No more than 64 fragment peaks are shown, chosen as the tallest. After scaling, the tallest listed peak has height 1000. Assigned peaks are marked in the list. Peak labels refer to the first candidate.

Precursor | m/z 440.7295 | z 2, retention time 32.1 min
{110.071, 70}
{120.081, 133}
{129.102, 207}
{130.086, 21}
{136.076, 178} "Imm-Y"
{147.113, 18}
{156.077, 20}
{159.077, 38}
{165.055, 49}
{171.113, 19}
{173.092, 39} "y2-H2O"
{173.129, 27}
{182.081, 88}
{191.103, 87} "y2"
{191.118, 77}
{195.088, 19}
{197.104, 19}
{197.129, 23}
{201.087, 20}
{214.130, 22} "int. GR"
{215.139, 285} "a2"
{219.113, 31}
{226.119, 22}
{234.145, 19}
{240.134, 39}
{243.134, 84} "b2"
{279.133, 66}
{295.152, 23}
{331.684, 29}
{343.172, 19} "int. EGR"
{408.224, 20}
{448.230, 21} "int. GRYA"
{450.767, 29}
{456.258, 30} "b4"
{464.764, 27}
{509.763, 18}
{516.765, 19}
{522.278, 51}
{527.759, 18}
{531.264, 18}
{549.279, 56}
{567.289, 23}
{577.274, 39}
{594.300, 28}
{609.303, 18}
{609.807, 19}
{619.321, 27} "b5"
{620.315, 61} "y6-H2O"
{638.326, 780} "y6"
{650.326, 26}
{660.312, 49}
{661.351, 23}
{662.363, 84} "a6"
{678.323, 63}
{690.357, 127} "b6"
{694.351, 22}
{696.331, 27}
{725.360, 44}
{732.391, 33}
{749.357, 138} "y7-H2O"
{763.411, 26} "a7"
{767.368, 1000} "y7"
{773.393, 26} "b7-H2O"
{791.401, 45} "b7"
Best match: IEGRYATA (prob. 0.99)
Calculated monoisotopic mass: 879.4450 Da
Explained intensity: 64%
Taxon: Homo sapiens
Neutral mass: 879.444 Da
Order not shown by the fragments: G3-R4

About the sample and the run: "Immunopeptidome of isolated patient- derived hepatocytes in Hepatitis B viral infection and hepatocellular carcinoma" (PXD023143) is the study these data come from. Derived from Homo sapiens. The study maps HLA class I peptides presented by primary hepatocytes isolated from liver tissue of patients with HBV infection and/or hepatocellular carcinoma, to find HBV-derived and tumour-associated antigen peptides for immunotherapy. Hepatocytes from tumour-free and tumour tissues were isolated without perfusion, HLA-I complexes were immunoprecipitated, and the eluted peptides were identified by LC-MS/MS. The sample: extract: HLA-I bound peptides (immunoprecipitation). No protease was added before measurement. Instrument = Orbitrap Fusion Lumos; fragmentation = HCD.